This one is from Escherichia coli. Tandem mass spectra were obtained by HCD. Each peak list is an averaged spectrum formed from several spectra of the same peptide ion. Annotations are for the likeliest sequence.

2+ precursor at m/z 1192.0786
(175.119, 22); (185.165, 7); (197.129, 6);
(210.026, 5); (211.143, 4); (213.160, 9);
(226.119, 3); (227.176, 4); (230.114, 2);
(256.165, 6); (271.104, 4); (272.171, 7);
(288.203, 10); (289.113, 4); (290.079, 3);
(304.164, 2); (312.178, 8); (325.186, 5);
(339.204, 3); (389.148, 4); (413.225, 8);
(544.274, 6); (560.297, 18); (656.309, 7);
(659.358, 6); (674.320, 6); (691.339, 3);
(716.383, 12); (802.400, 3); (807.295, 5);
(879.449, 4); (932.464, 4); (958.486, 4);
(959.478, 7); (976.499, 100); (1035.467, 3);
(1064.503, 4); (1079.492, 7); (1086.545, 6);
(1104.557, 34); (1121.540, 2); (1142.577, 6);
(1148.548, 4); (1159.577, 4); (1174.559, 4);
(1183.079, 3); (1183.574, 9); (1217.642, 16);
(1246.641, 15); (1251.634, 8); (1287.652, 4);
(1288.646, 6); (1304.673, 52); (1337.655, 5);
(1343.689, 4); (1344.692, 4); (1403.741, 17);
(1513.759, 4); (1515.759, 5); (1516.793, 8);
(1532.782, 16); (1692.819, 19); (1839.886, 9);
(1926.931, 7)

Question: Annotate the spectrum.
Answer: y1 +R = 175.119 | y2 +H = 312.178 | y3 +T = 413.225 | y4 +F = 560.297 | y5 +V = 659.358 | y6 +G = 716.383 | y7 +Y = 879.449 | y8 +P = 976.499 | y9 +Q = 1104.557 | y10 +L = 1217.642 | y11 +S = 1304.673 | y12 +V = 1403.741 | y13 +E = 1532.782 | y14 +C(cam) = 1692.819 | y15 +F = 1839.886 | y16 +S = 1926.931 | y18++ +SN = 1064.503 | b3 +AAI = 256.165 | b6 +SNS = 544.274 | b7 +F = 691.339 | b10 +C(cam)EV = 1079.492 | y8-H2O = 958.486 | y8-NH3 = 959.478 | y9-H2O = 1086.545 | y11-NH3 = 1287.652 | y13-NH3 = 1515.759 | b4-H2O = 325.186 | b7-NH3 = 674.320 | precursor-H2O++ = 1183.079 | precursor-NH3++ = 1183.574 | int(QP) = 226.119 | int(SNS-H2O) = 271.104 | int(SNS) = 289.113 | int(C(cam)E) = 290.079 | int(GVF) = 304.164 | int(LQP) = 339.204 | int(C(cam)EV) = 389.148 | y11-NH3 isotope = 1288.646

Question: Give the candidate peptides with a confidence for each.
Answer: AAISNSFC(cam)EVSLQPYGVFTHR, probability 0.99

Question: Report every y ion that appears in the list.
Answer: y1, y2, y3, y4, y5, y6, y7, y8, y9, y10, y11, y12, y13, y14, y15, y16 and y18.